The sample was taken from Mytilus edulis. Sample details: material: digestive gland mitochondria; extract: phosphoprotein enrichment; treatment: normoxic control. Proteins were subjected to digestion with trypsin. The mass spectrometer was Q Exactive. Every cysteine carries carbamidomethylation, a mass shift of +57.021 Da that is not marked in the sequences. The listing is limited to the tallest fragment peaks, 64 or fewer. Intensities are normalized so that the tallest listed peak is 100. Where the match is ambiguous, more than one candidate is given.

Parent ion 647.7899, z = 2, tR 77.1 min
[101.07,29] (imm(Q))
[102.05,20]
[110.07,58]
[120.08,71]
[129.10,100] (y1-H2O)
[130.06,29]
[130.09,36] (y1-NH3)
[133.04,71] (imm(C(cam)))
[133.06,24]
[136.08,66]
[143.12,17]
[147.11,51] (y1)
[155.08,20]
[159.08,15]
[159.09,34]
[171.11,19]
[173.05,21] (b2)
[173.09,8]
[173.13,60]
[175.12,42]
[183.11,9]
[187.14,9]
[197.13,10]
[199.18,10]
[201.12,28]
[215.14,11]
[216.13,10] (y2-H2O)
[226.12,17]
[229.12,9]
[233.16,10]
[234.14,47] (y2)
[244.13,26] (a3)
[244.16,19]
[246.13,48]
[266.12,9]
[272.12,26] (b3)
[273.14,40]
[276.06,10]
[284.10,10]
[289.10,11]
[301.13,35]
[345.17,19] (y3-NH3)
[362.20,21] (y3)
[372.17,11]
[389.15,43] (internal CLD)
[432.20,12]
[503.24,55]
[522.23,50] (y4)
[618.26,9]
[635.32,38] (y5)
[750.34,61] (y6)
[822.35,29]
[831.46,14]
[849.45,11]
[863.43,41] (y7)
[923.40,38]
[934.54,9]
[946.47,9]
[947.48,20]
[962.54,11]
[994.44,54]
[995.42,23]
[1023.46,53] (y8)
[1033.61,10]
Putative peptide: DGVCLDICQSK
Confidence in the match: firm
Next best: n/a
Modified residues: only the fixed ones
Elemental formula: C51H87N15O20S2
Calculated mass: 1293.5693 Da
Precursor error: -3.1 ppm
Bonds covered: 9 of 10
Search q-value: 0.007
Taxon: Mytilus edulis